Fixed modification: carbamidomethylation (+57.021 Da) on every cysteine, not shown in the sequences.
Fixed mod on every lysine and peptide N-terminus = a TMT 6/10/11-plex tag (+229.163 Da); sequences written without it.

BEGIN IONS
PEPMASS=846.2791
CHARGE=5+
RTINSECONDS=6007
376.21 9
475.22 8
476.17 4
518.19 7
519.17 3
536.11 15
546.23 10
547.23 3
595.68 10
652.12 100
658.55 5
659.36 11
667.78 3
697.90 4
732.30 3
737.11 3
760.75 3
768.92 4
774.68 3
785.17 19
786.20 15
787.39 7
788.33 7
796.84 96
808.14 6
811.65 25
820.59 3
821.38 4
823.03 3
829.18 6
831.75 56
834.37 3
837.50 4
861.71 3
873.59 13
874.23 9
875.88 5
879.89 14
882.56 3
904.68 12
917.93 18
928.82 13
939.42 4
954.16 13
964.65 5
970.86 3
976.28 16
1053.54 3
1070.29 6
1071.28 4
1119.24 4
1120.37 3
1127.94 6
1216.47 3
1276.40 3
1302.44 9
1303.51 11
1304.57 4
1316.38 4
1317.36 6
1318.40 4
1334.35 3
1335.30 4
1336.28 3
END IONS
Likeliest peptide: ASPATQPPPLLPPSTPGPDATVVGSAPTPLLPPSATAAVK [90%]
PTMs: only the fixed ones
Calculated mass: 4226.3608 Da
Precursor mass error: -0.4 ppm
Explained intensity: 49%
Cleavages seen: 8 of 39
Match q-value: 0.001
Protein: KH domain-containing, RNA-binding, signal transduction-associated protein 1 (Khdrbs1, Q60749)
Protein's organism: Mus musculus
Identified fragments:
b_11++ 652.12
y_14++ 796.84
y_15++ 831.75
b_6 785.17
y_9++ 536.11
y_3 546.23
b_11 1302.44
y_1 376.21
y_2 475.22
y_3 iso1 547.23

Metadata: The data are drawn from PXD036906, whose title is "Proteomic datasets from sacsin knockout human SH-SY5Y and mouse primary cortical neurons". In terms of species, the sample is from Mus musculus. Digestion: trypsin. Fragmentation used: CID. Fragment m/z values are accurate only to about 0.5.